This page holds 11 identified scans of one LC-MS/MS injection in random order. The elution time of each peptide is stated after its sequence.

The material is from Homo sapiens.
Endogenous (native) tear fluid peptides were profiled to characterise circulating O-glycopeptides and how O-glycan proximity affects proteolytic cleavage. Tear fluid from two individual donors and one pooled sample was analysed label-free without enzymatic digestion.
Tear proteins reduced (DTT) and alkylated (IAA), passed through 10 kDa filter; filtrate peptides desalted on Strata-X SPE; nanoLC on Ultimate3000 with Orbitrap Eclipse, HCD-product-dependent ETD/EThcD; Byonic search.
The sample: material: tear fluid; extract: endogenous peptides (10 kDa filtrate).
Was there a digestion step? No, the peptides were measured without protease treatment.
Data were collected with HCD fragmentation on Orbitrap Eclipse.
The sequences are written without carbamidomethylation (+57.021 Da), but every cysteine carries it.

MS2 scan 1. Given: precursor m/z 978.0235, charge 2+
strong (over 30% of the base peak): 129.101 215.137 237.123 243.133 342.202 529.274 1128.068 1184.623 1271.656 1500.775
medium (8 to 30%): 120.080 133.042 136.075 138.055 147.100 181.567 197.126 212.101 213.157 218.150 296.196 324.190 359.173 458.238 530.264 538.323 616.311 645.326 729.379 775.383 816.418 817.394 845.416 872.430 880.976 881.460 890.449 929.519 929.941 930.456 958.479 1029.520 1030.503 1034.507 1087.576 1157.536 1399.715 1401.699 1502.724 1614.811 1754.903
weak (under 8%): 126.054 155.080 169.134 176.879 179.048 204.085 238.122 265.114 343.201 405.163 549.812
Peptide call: EIVLTQSPGTLSLSPGERA
ID confidence: 99%
Fragment annotation: PG internal 155.080, a(2) 215.137, b(2) 243.133, b(3)-H2O 324.190, b(3) 342.202, y(5) 529.274, b(5)-H2O 538.323, y(6) 616.311, y(7) 729.379, y(8) 816.418, y(9) 929.519, y(11) 1087.576, y(12) 1184.623, y(13) 1271.656, y(14) 1399.715, y(15) 1500.775
RT: 57.4 min

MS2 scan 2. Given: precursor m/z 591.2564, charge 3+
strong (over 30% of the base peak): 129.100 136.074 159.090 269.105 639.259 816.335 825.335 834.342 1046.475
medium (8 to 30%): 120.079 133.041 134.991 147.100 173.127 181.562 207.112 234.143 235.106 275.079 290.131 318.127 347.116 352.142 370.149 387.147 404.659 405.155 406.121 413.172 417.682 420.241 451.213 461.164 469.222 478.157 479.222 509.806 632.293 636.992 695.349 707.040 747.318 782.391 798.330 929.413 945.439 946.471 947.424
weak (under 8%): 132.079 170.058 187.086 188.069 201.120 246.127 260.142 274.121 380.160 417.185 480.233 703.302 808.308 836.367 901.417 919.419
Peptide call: MHTVYDSIWCNMKS
ID confidence: 99%
Fragment annotation: imm. C(cam) 133.041, imm. Y 136.074, imm. W 159.090, y(2) 234.143, MK internal 260.142, b(2) 269.105, CN internal 275.079, WC internal 347.116, b(3)-H2O 352.142, b(3) 370.149, y(6)-NH3^2 404.659, CNM internal 406.121, y(6)^2 413.172, b(7)^2 417.682, b(4)-H2O 451.213, b(4) 469.222, y(4) 479.222, b(5) 632.293, y(5) 639.259, b(6) 747.318, y(6)-NH3 808.308, b(7)-H2O 816.335, y(6) 825.335, b(7) 834.342, b(8)-H2O 929.413, b(8) 947.424
RT: 56.2 min

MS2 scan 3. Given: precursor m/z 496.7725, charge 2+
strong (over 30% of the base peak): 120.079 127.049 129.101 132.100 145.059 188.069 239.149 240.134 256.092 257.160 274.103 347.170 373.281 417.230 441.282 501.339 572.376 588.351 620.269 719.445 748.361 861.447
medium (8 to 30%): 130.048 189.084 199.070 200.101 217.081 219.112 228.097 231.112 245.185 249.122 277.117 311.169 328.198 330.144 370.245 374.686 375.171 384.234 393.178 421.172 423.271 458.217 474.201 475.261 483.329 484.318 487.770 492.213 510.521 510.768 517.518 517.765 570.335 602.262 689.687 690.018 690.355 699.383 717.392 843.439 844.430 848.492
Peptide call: GSEFAQKLL
ID confidence: 99%
Fragment annotation: imm. F 120.079, b(2)-H2O 127.049, y(1) 132.100, b(2) 145.059, SE-H2O internal 199.070, AQ internal 200.101, SE internal 217.081, FA internal 219.112, y(2) 245.185, EF-CO internal 249.122, b(3)-H2O 256.092, QK internal 257.160, b(3) 274.103, EF internal 277.117, AQK internal 328.198, FAQ internal 347.170, QKL internal 370.245, y(3) 373.281, b(7)^2 374.686, a(4) 393.178, b(4) 421.172, AQKL internal 441.282, b(5)-H2O 474.201, y(4)-H2O 483.329, y(4)-NH3 484.318, p-H2O^2 487.770, b(5) 492.213, y(4) 501.339, y(5) 572.376, b(6)-H2O 602.262, b(6) 620.269, y(6) 719.445, b(7) 748.361, b(8)-H2O 843.439, b(8)-NH3 844.430, y(7) 848.492, b(8) 861.447
RT: 48.0 min

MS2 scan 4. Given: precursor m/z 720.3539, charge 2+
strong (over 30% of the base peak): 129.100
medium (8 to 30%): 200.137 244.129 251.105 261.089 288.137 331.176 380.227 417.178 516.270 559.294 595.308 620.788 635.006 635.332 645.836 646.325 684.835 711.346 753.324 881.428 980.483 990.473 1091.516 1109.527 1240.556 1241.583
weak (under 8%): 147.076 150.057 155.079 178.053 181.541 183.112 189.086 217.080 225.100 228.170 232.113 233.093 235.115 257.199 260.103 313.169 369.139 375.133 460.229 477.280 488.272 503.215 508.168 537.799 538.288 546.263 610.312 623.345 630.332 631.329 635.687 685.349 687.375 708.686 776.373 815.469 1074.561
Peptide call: AKMEVKKCVDTM
ID confidence: 99%
Fragment annotation: y(1) 150.057, b(2)-NH3 183.112, DT-CO internal 189.086, b(2) 200.137, DT internal 217.080, VK internal 228.170, CV-CO internal 232.113, y(2)-H2O 233.093, y(2) 251.105, CV internal 260.103, ME internal 261.089, b(3)-H2O 313.169, b(3) 331.176, CVD internal 375.133, b(4) 460.229, b(9)^2 537.799, y(9)-H2O^2 546.263, b(5) 559.294, b(10)^2 595.308, y(10)^2 620.788, b(11)^2 645.836, y(11)^2 684.835, b(6) 687.375, p-H2O^2 711.346, y(6) 753.324, b(7) 815.469, y(7) 881.428, y(8) 980.483, b(9) 1074.561, y(9)-H2O 1091.516, y(9) 1109.527, y(10) 1240.556
RT: 25.4 min

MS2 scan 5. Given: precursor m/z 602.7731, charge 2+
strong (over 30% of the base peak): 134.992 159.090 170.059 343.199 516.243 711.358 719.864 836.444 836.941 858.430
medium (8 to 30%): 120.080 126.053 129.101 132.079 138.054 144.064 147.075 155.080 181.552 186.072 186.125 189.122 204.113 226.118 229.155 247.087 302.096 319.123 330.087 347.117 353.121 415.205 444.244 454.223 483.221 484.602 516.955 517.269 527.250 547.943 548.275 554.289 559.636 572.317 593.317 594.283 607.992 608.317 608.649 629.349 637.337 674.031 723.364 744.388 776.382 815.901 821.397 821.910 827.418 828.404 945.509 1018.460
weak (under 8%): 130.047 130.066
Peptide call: WCNDGKTPGAV
ID confidence: 99%
Fragment annotation: imm. W 159.090, y(2) 189.122, PGA internal 226.118, a(2) 319.123, y(4) 343.199, b(2) 347.117, y(5) 444.244, y(8) 744.388, y(9) 858.430, y(10) 1018.460
RT: 33.2 min

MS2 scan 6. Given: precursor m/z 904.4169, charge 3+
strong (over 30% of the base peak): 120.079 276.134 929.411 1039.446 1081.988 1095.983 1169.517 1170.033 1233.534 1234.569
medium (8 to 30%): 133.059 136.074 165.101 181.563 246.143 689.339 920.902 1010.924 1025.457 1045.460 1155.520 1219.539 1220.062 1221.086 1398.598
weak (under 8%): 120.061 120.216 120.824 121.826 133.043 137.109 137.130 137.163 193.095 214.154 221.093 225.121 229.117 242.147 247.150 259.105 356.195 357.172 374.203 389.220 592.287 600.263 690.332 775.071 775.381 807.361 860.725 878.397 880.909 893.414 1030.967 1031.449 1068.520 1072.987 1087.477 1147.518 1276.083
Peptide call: GYNTRATNYNAGDRSTDYGIFQIN
ID confidence: 99%
Fragment annotation: imm. F 120.079, y(1) 133.059, imm. Y 136.074, a(2) 193.095, QI-CO internal 214.154, b(2) 221.093, y(2)-NH3 229.117, QI internal 242.147, y(2) 246.143, FQ internal 276.134, y(3)-NH3 357.172, y(3) 374.203, b(5) 592.287, b(8) 878.397, b(17)-NH3^2 920.902, b(17)^2 929.411, b(18)^2 1010.924, b(19)^2 1039.446, b(20)-NH3^2 1087.477, b(20)^2 1095.983, b(10) 1155.520, b(21)^2 1169.517, b(22)^2 1233.534, b(13) 1398.598
RT: 54.0 min

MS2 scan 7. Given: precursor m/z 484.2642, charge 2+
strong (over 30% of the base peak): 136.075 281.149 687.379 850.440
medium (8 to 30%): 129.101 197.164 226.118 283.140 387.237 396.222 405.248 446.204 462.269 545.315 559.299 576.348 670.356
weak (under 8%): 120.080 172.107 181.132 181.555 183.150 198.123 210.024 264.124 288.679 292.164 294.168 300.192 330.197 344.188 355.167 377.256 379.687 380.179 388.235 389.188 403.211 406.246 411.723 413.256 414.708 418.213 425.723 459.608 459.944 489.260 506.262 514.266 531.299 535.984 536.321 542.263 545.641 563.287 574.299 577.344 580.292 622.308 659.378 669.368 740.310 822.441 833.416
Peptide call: KYLGPQYV
ID confidence: 98%
Fragment annotation: imm. Y 136.075, PQ-CO internal 198.123, PQ internal 226.118, y(2) 281.149, GPQ internal 283.140, b(2) 292.164, a(3) 377.256, b(3)-H2O 387.237, LGPQ internal 396.222, b(3) 405.248, b(7)^2 425.723, GPQY internal 446.204, b(4) 462.269, y(4) 506.262, y(5) 563.287, b(6)-H2O 669.368, b(6)-NH3 670.356, b(6) 687.379, b(7)-NH3 833.416, b(7) 850.440
RT: 39.3 min

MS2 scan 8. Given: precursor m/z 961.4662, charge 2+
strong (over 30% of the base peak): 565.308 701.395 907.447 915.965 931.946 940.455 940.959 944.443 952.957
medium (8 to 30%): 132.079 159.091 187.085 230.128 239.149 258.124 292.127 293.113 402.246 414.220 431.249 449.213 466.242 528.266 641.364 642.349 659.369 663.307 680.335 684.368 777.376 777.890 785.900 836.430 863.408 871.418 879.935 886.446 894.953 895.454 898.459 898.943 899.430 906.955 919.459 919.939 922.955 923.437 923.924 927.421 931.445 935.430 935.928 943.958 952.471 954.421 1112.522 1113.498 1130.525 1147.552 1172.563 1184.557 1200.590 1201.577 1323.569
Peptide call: AWRNRCQNRDVRQY
ID confidence: 99%
Fragment annotation: imm. W 159.091, a(2) 230.128, b(2) 258.124, y(2)-H2O 292.127, y(2)-NH3 293.113, b(3) 414.220, y(3)-NH3 449.213, y(3) 466.242, b(4) 528.266, y(4) 565.308, y(5)-NH3 663.307, y(5) 680.335, b(5) 684.368, y(6) 836.430, p-H2O^2 952.471, p-NH3^2 952.957
RT: 23.2 min

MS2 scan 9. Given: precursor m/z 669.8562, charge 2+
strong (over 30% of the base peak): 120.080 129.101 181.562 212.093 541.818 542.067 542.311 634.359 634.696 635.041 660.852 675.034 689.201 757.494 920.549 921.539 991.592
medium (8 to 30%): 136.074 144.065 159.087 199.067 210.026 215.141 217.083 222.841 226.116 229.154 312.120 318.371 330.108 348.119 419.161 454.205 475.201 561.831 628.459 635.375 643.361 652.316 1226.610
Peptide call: DTMAYEKRVLI
ID confidence: 99%
Fragment annotation: imm. Y 136.074, b(2) 217.083, b(3)-H2O 330.108, b(3) 348.119, b(4) 419.161, y(9)^2 561.831, y(5) 628.459, p-H2O^2 660.852, y(6) 757.494, y(7) 920.549, y(8) 991.592
RT: 47.1 min

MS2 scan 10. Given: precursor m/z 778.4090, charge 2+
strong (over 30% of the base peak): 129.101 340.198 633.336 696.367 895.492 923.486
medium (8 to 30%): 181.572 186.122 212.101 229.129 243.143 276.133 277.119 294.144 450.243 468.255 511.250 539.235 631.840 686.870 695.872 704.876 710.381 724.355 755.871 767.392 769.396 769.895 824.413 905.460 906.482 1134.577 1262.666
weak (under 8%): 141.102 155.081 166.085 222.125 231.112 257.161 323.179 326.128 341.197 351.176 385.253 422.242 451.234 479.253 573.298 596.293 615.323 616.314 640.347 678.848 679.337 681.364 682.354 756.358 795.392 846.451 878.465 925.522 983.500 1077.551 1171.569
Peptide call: KAGKGMHGGVPGGKQF
ID confidence: 99%
Fragment annotation: PG internal 155.081, y(1) 166.085, GK internal 186.122, PGG internal 212.101, GKG internal 243.143, b(3) 257.161, y(2)-H2O 276.133, y(2)-NH3 277.119, y(2) 294.144, GMH internal 326.128, PGGK internal 340.198, HGGV internal 351.176, b(4) 385.253, y(3) 422.242, PGGKQ internal 468.255, y(4) 479.253, y(6)-NH3 616.314, b(14)^2 631.840, y(6) 633.336, y(14)^2 678.848, b(15)-H2O^2 686.870, b(15)^2 695.872, b(7) 710.381, b(8) 767.392, p-H2O^2 769.396, p-NH3^2 769.895, b(9) 824.413, y(9) 846.451, a(10) 895.492, b(10)-H2O 905.460, b(10) 923.486, y(10) 983.500, b(12) 1077.551, b(13) 1134.577, y(12) 1171.569, b(14) 1262.666
RT: 21.6 min

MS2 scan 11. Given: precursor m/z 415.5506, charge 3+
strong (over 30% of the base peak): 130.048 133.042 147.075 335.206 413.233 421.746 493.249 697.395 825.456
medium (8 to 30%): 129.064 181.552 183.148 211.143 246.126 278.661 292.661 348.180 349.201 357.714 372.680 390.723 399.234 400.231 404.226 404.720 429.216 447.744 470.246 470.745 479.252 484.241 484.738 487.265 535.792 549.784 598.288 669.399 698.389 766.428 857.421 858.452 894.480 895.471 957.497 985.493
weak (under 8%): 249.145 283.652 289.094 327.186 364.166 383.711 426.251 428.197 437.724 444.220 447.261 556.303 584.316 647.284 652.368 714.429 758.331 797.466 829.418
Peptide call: KRDSPIQCIQ
ID confidence: 99%
Fragment annotation: y(1)-H2O 129.064, y(1)-NH3 130.048, imm. C(cam) 133.042, y(1) 147.075, PI-CO internal 183.148, PI internal 211.143, b(5)-H2O^2 283.652, QC internal 289.094, b(5)^2 292.661, b(6)^2 349.201, b(3) 400.231, b(7)-H2O^2 404.226, b(7)-NH3^2 404.720, b(7)^2 413.233, b(8)-H2O^2 484.241, b(8)-NH3^2 484.738, b(4) 487.265, b(8)^2 493.249, b(9)^2 549.784, b(5) 584.316, a(6) 669.399, b(6) 697.395, a(7) 797.466, b(7) 825.456, a(8) 957.497, b(8) 985.493
RT: 28.2 min